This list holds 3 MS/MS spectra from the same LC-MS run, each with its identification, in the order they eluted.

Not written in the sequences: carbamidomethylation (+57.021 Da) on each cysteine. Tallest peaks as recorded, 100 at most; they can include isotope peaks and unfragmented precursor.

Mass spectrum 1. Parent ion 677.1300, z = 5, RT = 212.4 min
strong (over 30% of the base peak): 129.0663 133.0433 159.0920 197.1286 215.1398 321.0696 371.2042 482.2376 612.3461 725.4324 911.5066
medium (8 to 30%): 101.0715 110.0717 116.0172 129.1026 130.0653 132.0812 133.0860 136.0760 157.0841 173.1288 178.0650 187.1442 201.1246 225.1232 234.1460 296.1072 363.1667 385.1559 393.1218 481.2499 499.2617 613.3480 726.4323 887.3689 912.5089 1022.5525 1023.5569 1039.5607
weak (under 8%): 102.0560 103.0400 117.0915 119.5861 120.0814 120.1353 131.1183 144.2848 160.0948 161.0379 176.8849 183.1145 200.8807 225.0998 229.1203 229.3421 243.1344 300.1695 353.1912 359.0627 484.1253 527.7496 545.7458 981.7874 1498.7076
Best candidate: EICCYSISCKEKDNIDITLQWLIQHSK (prob. 90%)
Explained intensity: 70%
Backbone bonds with an ion: 8 of 26
Measured neutral mass: 3380.614 Da
Order not fixed by the main ion series: E1-I2, C3-L19, S26-K27
Identified fragments: 101.0715 imm(Q) | 102.0560 a(1) | 110.0717 imm(H) | 129.1026 y(1)-H2O | 133.0433 imm(C(cam)) | 136.0760 imm(Y) | 159.0920 imm(W) | 160.0948 imm(W) isotope | 173.1288 SI-CO internal | 183.1145 SI-H2O internal | 201.1246 SI internal | 215.1398 a(2) | 225.0998 HS internal | 225.1232 b(2)-H2O | 229.1203 ID internal | 234.1460 y(2) | 243.1344 b(2) | 300.1695 WL internal | 321.0696 CC internal | 353.1912 y(3)-H2O | 371.2042 y(3) | 385.1559 b(3)-H2O | 481.2499 y(4)-H2O | 482.2376 y(4)-NH3 | 499.2617 y(4) | 612.3461 y(5) | 613.3480 y(5) isotope | 725.4324 y(6) | 726.4323 y(6) isotope | 911.5066 y(7) | 912.5089 y(7) isotope | 1022.5525 y(8)-NH3 | 1023.5569 y(8)-NH3 isotope | 1039.5607 y(8)

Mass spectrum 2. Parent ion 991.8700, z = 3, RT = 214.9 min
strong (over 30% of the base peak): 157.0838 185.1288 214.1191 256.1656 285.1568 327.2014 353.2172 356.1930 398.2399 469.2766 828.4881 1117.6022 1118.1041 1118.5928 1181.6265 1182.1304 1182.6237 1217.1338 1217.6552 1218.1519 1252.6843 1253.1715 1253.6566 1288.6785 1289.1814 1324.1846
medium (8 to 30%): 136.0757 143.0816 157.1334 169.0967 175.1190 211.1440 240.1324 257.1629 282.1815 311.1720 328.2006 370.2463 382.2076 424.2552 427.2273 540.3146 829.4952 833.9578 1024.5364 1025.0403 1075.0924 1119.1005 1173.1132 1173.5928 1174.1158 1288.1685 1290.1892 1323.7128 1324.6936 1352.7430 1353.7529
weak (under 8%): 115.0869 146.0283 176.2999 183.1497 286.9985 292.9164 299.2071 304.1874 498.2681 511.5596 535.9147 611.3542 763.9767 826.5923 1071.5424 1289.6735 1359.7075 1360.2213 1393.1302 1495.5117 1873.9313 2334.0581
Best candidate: LAAAAAAAQSVYAFSARPLAGGEPVSLGSLR as its M+1 isotope (prob. 90%)
Explained intensity: 60%
Backbone bonds with an ion: 13 of 30
Organism: Homo sapiens
Measured neutral mass: 2972.588 Da (M+1 peak)
Order not fixed by the main ion series: L1-A2, S10-V11, Y12-F14, S15-R17, P18-E23, P24-L30
Identified fragments: 115.0869 AA-CO internal | 136.0757 imm(Y) | 143.0816 AA internal | 157.1334 a(2) | 175.1190 y(1) | 183.1497 PL-CO internal | 185.1288 b(2) | 211.1440 PL internal | 214.1191 AAA internal | 256.1656 b(3) | 282.1815 PLA internal | 285.1568 AAAA internal | 299.2071 a(4) | 327.2014 b(4) | 370.2463 a(5) | 398.2399 b(5) | 469.2766 b(6) | 540.3146 b(7) | 611.3542 b(8) | 828.4881 y(8) | 829.4952 y(8) isotope | 833.9578 y(17)²⁺ | 1024.5364 y(20)²⁺ | 1025.0403 y(20)²⁺ isotope | 1071.5424 b(12)-NH3 | 1117.6022 y(22)²⁺ | 1118.1041 y(22)²⁺ isotope | 1173.1132 y(23)-NH3²⁺ | 1181.6265 y(23)²⁺ | 1182.1304 y(23)²⁺ isotope | 1182.6237 y(23)²⁺ 2nd isotope | 1217.1338 y(24)²⁺ | 1252.6843 y(25)²⁺ | 1288.1685 y(26)²⁺ | 1288.6785 y(26)²⁺ isotope | 1289.1814 y(26)²⁺ 2nd isotope | 1289.6735 y(26)²⁺ 3rd isotope | 1323.7128 y(27)²⁺ | 1352.7430 y(14) | 1353.7529 y(14) isotope

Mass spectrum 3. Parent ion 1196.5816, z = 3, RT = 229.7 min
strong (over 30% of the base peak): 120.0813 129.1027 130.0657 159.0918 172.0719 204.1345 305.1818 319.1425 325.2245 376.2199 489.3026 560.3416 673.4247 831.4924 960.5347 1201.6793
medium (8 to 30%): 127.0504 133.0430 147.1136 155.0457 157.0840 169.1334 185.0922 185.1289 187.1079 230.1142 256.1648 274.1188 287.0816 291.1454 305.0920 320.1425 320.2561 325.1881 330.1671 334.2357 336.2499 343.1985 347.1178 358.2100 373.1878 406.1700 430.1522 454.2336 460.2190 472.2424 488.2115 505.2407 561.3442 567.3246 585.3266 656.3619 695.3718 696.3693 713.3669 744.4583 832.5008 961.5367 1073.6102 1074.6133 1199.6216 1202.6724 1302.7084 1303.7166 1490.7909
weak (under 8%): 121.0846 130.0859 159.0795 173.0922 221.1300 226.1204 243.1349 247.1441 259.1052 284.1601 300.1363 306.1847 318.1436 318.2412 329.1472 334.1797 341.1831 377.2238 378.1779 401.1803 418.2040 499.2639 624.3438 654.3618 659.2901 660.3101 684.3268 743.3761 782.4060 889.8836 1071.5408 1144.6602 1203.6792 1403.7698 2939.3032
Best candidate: GNFVSPVKNQGACGSCWTFSTTGALESAIAIATGK (prob. 99%)
Explained intensity: 76%
Backbone bonds with an ion: 21 of 34
Organism: Homo sapiens
Measured neutral mass: 3586.723 Da
Order not fixed by the main ion series: G1-N2, P6-A12, C13-F19
Identified fragments: 120.0813 imm(F) | 121.0846 imm(F) isotope | 129.1027 y(1)-H2O | 130.0859 y(1)-NH3 | 133.0430 imm(C(cam)) | 147.1136 y(1) | 155.0457 b(2)-NH3 | 159.0918 imm(W) | 172.0719 b(2) | 173.0922 AT internal | 185.0922 SP internal | 185.1289 AL internal | 187.1079 y(2)-NH3 | 204.1345 y(2) | 230.1142 TGA internal | 243.1349 LE internal | 247.1441 FV internal | 256.1648 AIA internal | 284.1601 VSP internal | 287.0816 CGS-H2O internal | 291.1454 a(3) | 305.0920 CGS internal | 305.1818 y(3) | 306.1847 y(3) isotope | 319.1425 b(3) | 320.1425 b(3) isotope | 325.2245 PVK internal | 330.1671 LES internal | 343.1985 TGAL internal | 347.1178 CW internal | 358.2100 y(4)-H2O | 376.2199 y(4) | 377.2238 y(4) isotope | 401.1803 b(4)-NH3 | 418.2040 b(4) | 488.2115 b(5)-NH3 | 489.3026 y(5) | 505.2407 b(5) | 560.3416 y(6) | 561.3442 y(6) isotope | 567.3246 PVKNQ internal | 624.3438 PVKNQG internal | 673.4247 y(7) | 684.3268 b(7)-NH3 | 744.4583 y(8) | 831.4924 y(9) | 832.5008 y(9) isotope | 960.5347 y(10) | 961.5367 y(10) isotope | 1073.6102 y(11) | 1074.6133 y(11) isotope | 1144.6602 y(12) | 1199.6216 b(12) | 1201.6793 y(13) | 1202.6724 y(13) isotope | 1203.6792 y(13) 2nd isotope | 1302.7084 y(14) | 1303.7166 y(14) isotope | 1403.7698 y(15) | 1490.7909 y(16)

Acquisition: The biological source of the sample is Homo sapiens. Recorded for this sample: material: peripheral blood mononuclear cells; treatment: untreated control; extract: cytoplasmic proteins; method: LC-MS/MS, Q Exactive. enzyme=trypsin. Method used for fragmentation: HCD.